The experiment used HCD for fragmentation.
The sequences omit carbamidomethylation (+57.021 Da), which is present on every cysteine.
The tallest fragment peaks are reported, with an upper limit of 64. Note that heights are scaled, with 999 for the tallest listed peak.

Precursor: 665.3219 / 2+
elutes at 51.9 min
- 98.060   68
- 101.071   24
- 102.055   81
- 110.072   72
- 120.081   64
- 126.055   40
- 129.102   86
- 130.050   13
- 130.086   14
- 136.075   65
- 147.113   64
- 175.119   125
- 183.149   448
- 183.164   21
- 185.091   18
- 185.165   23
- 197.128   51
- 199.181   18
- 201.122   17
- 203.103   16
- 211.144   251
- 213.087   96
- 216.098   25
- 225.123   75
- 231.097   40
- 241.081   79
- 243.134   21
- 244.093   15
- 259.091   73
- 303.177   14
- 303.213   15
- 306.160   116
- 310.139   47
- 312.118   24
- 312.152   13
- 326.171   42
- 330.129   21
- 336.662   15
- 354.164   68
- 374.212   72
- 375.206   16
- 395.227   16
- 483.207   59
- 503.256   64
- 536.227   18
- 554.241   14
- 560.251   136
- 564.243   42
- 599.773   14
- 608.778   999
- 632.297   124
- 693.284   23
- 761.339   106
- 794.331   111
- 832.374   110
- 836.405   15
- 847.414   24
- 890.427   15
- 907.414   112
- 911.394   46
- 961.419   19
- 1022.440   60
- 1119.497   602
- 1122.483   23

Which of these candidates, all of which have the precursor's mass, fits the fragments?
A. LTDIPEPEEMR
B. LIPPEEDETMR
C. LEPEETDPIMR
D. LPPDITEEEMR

LPPDITEEEMR, choice D.

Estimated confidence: 99%
Matched peaks: 175.119 [y1], 306.160 [y2], 564.243 [y4], 693.284 [y5], 794.331 [y6], 907.414 [y7], 1022.440 [y8], 1119.497 [y9], 560.251 [y9^2], 608.778 [y10^2], 211.144 [b2], 599.773 [y10-H2O^2], 183.149 [a2], 185.091 [internal-PD-CO], 203.103 [internal-TE-CO], 213.087 [internal-PD], 231.097 [internal-TE], 241.081 [internal-EE-H2O], 259.091 [internal-EE], 310.139 [internal-PPD], 326.171 [internal-PDI], 102.055 [imm(E)]